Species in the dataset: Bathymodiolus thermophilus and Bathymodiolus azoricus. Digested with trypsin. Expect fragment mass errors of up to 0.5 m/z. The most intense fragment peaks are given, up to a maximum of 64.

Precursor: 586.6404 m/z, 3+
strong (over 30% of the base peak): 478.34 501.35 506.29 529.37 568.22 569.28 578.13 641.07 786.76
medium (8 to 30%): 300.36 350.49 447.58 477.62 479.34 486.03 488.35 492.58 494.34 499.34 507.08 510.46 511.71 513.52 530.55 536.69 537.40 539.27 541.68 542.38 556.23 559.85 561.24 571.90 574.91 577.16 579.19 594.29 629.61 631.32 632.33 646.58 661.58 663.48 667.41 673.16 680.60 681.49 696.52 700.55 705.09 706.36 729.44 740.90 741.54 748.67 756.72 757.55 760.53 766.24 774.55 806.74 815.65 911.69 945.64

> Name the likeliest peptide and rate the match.
GEYGATPAPVDQALQIK (prob. 99%)

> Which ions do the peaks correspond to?
501.35 is y4, 700.55 is y6, 815.65 is y7, 506.29 is y9(2+), 641.07 is y12(2+), 705.09 is y14(2+), 786.76 is y15(2+), 478.34 is b5, 629.61 is b13(2+), 806.74 is b16(2+), 561.24 is b6-H2O, 479.34 is b5 isotope